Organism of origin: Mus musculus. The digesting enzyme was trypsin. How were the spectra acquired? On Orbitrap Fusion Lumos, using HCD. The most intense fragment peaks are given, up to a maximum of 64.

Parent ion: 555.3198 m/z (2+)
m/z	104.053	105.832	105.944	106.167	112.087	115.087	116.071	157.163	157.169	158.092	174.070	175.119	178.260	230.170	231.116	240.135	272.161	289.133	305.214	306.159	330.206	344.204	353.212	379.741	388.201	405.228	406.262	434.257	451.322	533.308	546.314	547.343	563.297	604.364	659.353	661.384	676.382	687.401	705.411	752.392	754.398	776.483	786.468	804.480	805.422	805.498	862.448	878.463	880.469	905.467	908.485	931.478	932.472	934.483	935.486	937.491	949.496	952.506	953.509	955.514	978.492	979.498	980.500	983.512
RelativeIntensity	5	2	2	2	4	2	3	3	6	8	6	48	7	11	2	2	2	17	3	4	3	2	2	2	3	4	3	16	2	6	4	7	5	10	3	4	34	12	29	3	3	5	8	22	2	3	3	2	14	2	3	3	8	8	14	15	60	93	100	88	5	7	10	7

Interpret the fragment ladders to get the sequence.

The precursor ion at m/z 555.3198 carries charge 2+, so its neutral mass is 1108.625 Da.

y ions, from the C-terminus, starting at water plus a proton (19.018):
y1 175.119: +156.101 = R
y2 306.159: +131.040 = M
y3 405.228: +99.069 = V
y5 563.297: +158.069 = a mass that would fit A + S, or G + T
y6 676.382: +113.085 = L/I
Interval from the last y ion to the full peptide (MH+): 433.25 = E with the terminal +304.21

b series, read from the N-terminus, starting from a proton (1.007):
b1 434.257: +433.250 = E with the terminal +304.21
b2 547.343: +113.086 = L/I
b3 604.364: +57.021 = G
b4 705.411: +101.047 = T
b5 804.480: +99.069 = V
Final b -> MH+ less water: 287.14 = a mass that would fit M + R, or T + W

The assignment is [TMTpro]-ELGTVMR, and calculation gives its mass as 1108.624 Da. The masses do not tell L from I, so that choice is not read from the ladders.

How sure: 0.99
Fragment matches:
- 175.119: y1
- 676.382: y6
- 705.411: b4
- 804.480: b5
- 289.133: y2-NH3
- 434.257: b1
- 687.401: b4-H2O
- 604.364: b3
- 158.092: y1-NH3
- 786.468: b5-H2O
- 547.343: b2
- 776.483: a5
- 563.297: y5
- 104.053: Imm-M
- 405.228: y3
- 546.314: prec-H2O++
- 112.087: Imm-R-NH3
- 306.159: y2
- 388.201: y3-NH3
- 305.214: tag ion
- 659.353: y6-NH3
- 406.262: a1
- 272.161: int(LGT)